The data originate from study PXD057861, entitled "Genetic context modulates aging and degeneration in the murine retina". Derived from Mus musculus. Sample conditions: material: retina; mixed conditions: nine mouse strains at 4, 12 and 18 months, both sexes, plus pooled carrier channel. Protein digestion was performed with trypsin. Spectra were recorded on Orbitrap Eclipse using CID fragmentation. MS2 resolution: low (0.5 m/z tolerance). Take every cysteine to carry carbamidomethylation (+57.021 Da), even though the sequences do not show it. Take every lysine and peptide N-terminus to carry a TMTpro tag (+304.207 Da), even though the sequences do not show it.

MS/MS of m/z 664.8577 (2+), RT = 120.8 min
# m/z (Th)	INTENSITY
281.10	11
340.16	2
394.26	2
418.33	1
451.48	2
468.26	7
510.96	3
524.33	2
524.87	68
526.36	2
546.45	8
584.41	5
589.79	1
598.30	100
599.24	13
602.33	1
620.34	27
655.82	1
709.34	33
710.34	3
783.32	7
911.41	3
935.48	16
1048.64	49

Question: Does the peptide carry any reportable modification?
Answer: Negative.

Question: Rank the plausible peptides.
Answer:
  LQYPELFD | 0.99

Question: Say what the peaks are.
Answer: y(2) at 281.10 | y(3) at 394.26 | b(1) at 418.33 | b(2) at 546.45 | y(5)-H2O at 602.33 | y(5) at 620.34 | b(3) at 709.34 | b(3) isotope at 710.34 | y(6) at 783.32 | y(7) at 911.41 | b(5) at 935.48 | b(6) at 1048.64

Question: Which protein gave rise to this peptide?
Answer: Retinaldehyde-binding protein 1 (Rlbp1, Q9Z275), residues 122 to 129.

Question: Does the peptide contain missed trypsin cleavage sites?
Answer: Count: 0.

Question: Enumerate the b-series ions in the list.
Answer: b1, b2, b3, b5 and b6.